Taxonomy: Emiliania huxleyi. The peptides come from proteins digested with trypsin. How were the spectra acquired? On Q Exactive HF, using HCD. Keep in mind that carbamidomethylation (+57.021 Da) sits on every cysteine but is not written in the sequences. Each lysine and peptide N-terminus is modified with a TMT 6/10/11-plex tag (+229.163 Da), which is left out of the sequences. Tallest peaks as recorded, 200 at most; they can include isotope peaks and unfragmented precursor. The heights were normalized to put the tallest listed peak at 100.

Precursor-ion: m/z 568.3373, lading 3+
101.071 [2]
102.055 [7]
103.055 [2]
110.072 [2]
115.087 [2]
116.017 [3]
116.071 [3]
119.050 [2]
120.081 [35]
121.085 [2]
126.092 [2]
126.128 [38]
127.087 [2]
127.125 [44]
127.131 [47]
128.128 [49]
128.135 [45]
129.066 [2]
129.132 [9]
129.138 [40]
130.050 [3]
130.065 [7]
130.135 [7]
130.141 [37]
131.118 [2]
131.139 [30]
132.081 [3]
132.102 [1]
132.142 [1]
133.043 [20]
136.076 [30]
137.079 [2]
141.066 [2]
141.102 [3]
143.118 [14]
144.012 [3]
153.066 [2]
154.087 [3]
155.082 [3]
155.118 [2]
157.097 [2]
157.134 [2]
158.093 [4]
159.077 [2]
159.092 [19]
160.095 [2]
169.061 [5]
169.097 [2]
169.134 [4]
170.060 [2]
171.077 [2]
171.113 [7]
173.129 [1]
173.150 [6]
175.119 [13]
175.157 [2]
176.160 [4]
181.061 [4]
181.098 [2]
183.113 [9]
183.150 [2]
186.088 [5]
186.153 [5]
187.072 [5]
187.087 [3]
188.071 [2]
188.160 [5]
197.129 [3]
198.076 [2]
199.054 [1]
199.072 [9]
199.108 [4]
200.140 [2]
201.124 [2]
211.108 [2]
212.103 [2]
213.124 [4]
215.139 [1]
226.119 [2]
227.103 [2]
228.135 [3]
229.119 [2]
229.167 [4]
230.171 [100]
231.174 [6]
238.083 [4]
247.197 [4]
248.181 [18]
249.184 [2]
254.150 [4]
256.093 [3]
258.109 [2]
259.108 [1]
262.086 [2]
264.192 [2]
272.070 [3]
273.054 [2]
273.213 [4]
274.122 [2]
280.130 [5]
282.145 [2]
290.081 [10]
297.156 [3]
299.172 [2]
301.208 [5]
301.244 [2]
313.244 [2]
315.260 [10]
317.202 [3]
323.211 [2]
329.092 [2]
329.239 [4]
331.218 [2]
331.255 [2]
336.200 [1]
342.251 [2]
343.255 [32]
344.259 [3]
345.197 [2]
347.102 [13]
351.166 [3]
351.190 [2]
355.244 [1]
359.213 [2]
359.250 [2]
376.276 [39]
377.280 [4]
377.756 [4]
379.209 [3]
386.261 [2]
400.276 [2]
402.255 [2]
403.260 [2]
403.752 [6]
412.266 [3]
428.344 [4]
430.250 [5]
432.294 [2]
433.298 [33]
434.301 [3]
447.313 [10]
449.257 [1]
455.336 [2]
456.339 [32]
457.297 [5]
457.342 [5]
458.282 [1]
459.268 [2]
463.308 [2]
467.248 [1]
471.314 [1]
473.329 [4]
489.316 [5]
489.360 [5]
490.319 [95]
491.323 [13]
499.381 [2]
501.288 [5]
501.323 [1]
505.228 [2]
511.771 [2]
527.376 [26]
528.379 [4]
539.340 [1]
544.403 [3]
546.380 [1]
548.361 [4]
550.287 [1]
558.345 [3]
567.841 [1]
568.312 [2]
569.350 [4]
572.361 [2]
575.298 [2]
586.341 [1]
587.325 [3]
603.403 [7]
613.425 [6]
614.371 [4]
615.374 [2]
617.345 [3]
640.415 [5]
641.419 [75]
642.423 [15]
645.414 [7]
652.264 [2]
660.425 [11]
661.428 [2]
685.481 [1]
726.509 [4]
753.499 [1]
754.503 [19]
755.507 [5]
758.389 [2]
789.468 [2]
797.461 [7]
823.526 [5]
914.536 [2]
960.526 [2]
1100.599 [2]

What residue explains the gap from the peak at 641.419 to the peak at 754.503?
They sit 113.084 apart, and that matches leucine or isoleucine (L/I) (residue mass 113.084).

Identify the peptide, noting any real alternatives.
1) LIANLCEGLGGK: almost certain, 99%

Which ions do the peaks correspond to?
immonium E	102.06
tag reporter	126.13
tag reporter	127.13
tag reporter	127.13
tag reporter	128.13
tag reporter	128.14
tag reporter	129.13
tag reporter	129.14
tag reporter	130.14
tag reporter	130.14
tag reporter	131.14
tag reporter 13C	132.14
immonium C(cam)	133.04
internal-GLG	228.14
intact tag	230.17
intact tag 13C	231.17
internal-IAN	299.17
a1	315.26
internal-CEG-H2O	329.09
b1	343.26
b1 13C	344.26
internal-CEG	347.10
y1-NH3	359.25
y1	376.28
y1 13C	377.28
a2	428.34
y2	433.30
y2 13C	434.30
b2	456.34
b2 13C	457.34
y3	490.32
y3 13C	491.32
a3	499.38
b3	527.38
b3 13C	528.38
y4	603.40
a4	613.43
b4	641.42
b4 13C	642.42
y5	660.43
y5 13C	661.43
a5	726.51
b5	754.50
b5 13C	755.51
y6	789.47
b6	914.54
b8	1100.60

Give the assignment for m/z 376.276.
Peak at m/z 376.276, assigned y1: the last residue (K), charge 1+.

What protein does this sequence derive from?
Uroporphyrinogen decarboxylase (EHUX00137_LOCUS8124, A0A7S3W3H8), residues 367 to 378 (shared; other genes: 1).

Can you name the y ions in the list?
y1, y2, y3, y4, y5 and y6.